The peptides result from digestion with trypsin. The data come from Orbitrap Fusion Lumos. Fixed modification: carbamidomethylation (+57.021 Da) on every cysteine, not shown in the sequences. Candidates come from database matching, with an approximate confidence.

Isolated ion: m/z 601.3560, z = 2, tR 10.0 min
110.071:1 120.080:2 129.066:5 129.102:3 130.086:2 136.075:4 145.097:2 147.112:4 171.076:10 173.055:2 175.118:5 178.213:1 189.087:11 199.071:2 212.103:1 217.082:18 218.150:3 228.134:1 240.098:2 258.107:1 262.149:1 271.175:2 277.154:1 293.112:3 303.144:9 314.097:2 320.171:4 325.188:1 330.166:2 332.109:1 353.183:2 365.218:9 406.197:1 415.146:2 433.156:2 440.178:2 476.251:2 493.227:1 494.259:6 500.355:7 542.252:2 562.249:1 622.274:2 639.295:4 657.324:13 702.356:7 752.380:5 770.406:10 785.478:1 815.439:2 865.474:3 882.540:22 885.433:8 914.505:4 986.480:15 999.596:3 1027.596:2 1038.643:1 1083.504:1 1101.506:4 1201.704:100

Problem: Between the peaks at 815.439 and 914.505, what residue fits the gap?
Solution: Gap: 99.066 | Match: valine (V) | Residue mass: 99.068

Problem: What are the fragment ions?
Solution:
175.118	y1
500.355	y4
882.540	y8
1038.643	y9
320.171	b2
702.356	b6
815.439	b7
914.505	b8
1027.596	b9
271.175	y2-NH3
303.144	b2-NH3
999.596	a9
1201.704	precursor
136.075	imm Y

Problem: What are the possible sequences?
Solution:
#1 YRPGLDLVLR | 99%

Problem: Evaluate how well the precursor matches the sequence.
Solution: The deviation from the calculated m/z of 601.3562 is -0.4 ppm.